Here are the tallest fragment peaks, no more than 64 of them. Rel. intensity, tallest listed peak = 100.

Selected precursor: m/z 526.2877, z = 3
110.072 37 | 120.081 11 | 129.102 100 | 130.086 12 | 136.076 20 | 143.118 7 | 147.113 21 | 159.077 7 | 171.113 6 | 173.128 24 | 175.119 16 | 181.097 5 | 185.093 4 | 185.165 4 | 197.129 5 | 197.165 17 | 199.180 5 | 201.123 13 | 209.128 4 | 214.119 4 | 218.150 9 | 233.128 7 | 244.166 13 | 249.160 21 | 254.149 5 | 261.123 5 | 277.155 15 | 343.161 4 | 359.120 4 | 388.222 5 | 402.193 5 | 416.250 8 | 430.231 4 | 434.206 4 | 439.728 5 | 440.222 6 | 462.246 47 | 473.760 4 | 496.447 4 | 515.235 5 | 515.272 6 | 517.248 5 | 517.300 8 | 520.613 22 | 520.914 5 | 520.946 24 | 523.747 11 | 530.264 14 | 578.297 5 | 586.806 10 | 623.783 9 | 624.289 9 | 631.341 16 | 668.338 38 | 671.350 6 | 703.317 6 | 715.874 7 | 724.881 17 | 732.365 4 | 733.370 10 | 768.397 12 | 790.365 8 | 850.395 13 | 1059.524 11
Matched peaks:
y1: 147.11
y2: 218.15
y4: 416.25
y5: 517.30
y6: 631.34
y7: 768.40
y9: 1059.52
y9^2: 530.26
y10^2: 586.81
y11^2: 668.34
y12^2: 724.88
b7^2: 473.76
b12^2: 715.87
y1-H2O: 129.10
y1-NH3: 130.09
y2-NH3: 201.12
y8-H2O^2: 439.73
y8-NH3^2: 440.22
y10-NH3^2: 578.30
b3-NH3: 388.22
b11-H2O^2: 671.35
prec-NH3^3: 520.61
immonium H: 110.07
immonium Y: 136.08
prec-NH3^3 13C: 520.95
Match: KIYLYQHNTPTAK, 99%
PTMs: none
Formula: C73H113N19O20
Monoisotopic mass: 1575.8409 Da
Precursor mass error: +0.2 ppm
Explained intensity: 55%
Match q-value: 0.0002
Neutral mass: 1575.841 Da

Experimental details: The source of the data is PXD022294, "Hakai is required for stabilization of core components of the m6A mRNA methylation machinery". The sample material stems from Drosophila melanogaster. Sample conditions: strain: S2R+; material: cells; genotype: control knockdown (lacZ dsRNA). The proteins had been digested by trypsin. For these measurements the instrument was Q Exactive Plus and fragmentation was done by HCD.